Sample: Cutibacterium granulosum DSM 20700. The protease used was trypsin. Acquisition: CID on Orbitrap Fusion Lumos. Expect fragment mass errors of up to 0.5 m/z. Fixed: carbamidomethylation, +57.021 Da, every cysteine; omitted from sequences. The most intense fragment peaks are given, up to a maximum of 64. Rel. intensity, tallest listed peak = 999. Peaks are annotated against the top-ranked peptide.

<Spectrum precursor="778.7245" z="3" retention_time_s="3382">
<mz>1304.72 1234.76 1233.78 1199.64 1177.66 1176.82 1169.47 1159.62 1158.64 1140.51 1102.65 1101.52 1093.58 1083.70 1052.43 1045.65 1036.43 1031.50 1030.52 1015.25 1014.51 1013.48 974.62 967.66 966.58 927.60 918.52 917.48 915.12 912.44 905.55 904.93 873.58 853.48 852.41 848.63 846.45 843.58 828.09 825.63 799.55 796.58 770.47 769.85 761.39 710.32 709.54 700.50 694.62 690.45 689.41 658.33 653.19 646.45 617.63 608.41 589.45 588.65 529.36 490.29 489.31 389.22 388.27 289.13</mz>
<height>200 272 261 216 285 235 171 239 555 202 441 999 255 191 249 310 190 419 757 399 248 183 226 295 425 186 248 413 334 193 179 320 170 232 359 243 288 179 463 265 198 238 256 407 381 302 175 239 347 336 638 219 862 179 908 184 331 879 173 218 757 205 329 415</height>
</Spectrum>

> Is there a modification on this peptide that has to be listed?
No, none to report.

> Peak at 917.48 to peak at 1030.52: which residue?
The distance between the peaks is 113.04, which fits the residue mass of leucine or isoleucine (L/I), 113.08.

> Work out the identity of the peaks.
289.13 -> y(3), 388.27 -> y(4), 489.31 -> y(5), 689.41 -> y(7), 852.41 -> y(8), 966.58 -> y(9), 1176.82 -> y(11), 1233.78 -> y(12), 617.63 -> y(12) 2+, 1304.72 -> y(13), 653.19 -> y(13) 2+, 709.54 -> y(14) 2+, 529.36 -> b(6), 658.33 -> b(7), 846.45 -> b(9), 917.48 -> b(10), 1030.52 -> b(11), 1101.52 -> b(12), 1158.64 -> b(13), 608.41 -> y(12)-H2O 2+, 700.50 -> y(14)-H2O 2+, 1140.51 -> b(13)-H2O, 1014.51 -> b(21)-H2O 2+, 490.29 -> y(5) isotope, 690.45 -> y(7) isotope, 853.48 -> y(8) isotope, 918.52 -> b(10) isotope, 1031.50 -> b(11) isotope, 1102.65 -> b(12) isotope

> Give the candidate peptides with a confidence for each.
AEAEGAESTAIAGPINYTVTVGGR - confident, 99%

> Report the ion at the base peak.
The m/z 1101.52 peak is b(12), meaning the first 12 residues (AEAEGAESTAIA), charge 1+.

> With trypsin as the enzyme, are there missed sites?
It has none.

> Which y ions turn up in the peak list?
y3, y4, y5, y7, y8, y9, y11, y12, y13 and y14.